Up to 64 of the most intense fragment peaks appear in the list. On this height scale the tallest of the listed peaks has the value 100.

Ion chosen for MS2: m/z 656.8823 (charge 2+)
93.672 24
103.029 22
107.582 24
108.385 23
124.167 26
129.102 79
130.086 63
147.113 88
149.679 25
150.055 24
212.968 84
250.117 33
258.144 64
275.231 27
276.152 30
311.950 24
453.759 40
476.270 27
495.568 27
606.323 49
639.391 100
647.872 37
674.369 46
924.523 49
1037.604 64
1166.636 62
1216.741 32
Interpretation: RIQLQPTSIEK 0.99
Modified residues: none
Molecular formula: C57H101N17O18
Intensity explained: 63%
Bond coverage: 5 of 10
Protein: Mannose-1-phosphate guanylyltransferase catalytic subunit beta (GMPPB, Q2YDJ9)
Protein positions: 185-195
Organism: Bos taurus
Observed mass: 1311.750 Da
Peaks accounted for: 129.102 is y1-H2O, 130.086 is y1-NH3, 147.113 is y1, 258.144 is y2-H2O, 276.152 is y2, 453.759 is b8-H2O²⁺, 476.270 is y4, 639.391 is b5, 647.872 is p-H2O²⁺, 674.369 is y6, 924.523 is b8, 1037.604 is b9, 1166.636 is b10

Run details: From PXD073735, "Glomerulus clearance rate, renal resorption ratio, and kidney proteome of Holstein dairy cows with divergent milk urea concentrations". Sample origin: Bos taurus. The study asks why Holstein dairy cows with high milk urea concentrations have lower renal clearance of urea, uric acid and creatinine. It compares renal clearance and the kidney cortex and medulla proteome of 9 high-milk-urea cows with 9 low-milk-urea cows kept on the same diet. The sample: strain: German Holstein; material: kidney cortex and medulla; medium: total mixed ration, 15% crude protein. The digesting enzyme was trypsin. Mass spectrometer used: Q Exactive HF.